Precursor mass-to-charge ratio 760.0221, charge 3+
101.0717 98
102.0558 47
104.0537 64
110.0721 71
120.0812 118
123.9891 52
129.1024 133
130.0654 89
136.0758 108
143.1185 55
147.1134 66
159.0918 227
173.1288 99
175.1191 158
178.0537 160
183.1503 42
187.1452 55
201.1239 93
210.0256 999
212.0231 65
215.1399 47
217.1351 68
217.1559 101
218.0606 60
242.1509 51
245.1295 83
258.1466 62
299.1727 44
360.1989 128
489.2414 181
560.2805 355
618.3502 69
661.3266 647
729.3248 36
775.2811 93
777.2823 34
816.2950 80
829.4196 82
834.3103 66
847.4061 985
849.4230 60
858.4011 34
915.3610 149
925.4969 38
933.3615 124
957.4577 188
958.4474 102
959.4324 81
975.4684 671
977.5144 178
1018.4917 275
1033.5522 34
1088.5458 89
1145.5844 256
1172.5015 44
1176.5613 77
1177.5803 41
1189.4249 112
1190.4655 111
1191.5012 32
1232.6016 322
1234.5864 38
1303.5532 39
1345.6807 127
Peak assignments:
175.1191,y1 +R
360.1989,y3 +NA
489.2414,y4 +E
560.2805,y5 +A
661.3266,y6 +T
847.4061,y7 +W
975.4684,y8 +Q
1088.5458,y9 +I
1145.5844,y10 +G
1232.6016,y11 +S
1345.6807,y12 +I
218.0606,b2 +GC(+57.02)
777.2823,b9
834.3103,b10 +G
933.3615,b11 +V
957.4577,y8-H2O
958.4474,y8-NH3
816.2950,b10-H2O
915.3610,b11-H2O
1172.5015,b14-H2O
173.1288,internal-IS-CO
201.1239,internal-IS
242.1509,internal-IQ
258.1466,internal-ISG
299.1727,internal-GIQ
101.0717,Imm-Q
102.0558,Imm-E
159.0918,Imm-W
Putative peptide: GC(+57.02)DGSGTAAGVISGIQWTAENAR (99%)
PTMs: carbamidomethylation on C2
Chemical formula: C93H148N30O35S
Calculated mass: 2277.0444 Da
Precursor mass error: +0.0 ppm
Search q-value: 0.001
Protein match: Peptidase S8 and S53 subtilisin kexin sedolisin, putative (ACA1_223330, L8GSQ9)
Residues: 229-251
Peptide ends: one end was not made by the enzyme
Residues whose order the peaks leave open: G1-C2, D3-A9, N21-A22

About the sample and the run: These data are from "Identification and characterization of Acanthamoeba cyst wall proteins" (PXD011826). Organism(s): Acanthamoeba castellanii str. Neff. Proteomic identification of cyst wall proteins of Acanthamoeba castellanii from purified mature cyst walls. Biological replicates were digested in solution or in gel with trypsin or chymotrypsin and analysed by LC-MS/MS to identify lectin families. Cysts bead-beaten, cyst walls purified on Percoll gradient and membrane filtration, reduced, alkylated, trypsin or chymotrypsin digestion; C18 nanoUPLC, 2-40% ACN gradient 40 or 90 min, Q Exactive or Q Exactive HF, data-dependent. Experimental condition: strain: Neff; material: purified mature cyst walls. For digestion, trypsin was used.